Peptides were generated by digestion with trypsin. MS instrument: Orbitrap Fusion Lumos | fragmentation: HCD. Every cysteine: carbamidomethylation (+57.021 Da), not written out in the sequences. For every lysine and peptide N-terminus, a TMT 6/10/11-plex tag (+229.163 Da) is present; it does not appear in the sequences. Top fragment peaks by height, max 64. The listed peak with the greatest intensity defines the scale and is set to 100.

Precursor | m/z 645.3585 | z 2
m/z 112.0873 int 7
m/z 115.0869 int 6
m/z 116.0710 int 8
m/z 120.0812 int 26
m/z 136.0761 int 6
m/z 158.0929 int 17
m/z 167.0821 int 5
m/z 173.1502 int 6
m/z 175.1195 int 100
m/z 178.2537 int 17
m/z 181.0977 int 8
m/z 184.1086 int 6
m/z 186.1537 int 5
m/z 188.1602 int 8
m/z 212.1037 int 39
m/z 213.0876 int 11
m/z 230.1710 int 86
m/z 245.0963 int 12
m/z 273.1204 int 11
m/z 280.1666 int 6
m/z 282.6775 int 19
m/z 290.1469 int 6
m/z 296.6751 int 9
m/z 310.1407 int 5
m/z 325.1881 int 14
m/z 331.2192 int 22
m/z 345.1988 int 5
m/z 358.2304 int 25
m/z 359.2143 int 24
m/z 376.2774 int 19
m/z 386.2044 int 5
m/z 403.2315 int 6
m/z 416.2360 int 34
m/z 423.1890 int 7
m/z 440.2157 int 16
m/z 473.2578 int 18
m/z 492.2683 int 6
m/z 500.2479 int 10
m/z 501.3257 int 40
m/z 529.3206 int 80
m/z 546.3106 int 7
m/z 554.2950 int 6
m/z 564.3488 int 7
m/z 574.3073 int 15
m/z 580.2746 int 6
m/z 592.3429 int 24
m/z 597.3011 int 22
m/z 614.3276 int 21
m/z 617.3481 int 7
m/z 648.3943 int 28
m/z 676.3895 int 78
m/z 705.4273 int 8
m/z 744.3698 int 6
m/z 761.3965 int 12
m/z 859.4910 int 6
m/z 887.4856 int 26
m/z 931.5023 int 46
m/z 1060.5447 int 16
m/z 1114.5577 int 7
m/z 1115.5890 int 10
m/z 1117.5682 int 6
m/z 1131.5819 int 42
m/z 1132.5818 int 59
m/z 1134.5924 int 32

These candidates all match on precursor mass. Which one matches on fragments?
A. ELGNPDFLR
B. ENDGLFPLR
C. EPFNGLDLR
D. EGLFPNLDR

Pick D, EGLFPNLDR.

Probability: 0.99
Peak labels:
imm R-NH3: 112.0873
imm F: 120.0812
y1-NH3+: 158.0929
y1+: 175.1195
internal PN-CO: 184.1086
internal PN: 212.1037
whole tag: 230.1710
y2-NH3+: 273.1204
y2+: 290.1469
internal PNL: 325.1881
a1+: 331.2192
b1+: 359.2143
y3-NH3+: 386.2044
y3+: 403.2315
b2+: 416.2360
internal PNLD: 440.2157
y4-NH3+: 500.2479
a3+: 501.3257
b3+: 529.3206
y5-NH3+: 597.3011
y5+: 614.3276
a4+: 648.3943
b4+: 676.3895
y6-NH3+: 744.3698
y6+: 761.3965
a6+: 859.4910
b6+: 887.4856
y8+: 931.5023
b8+: 1115.5890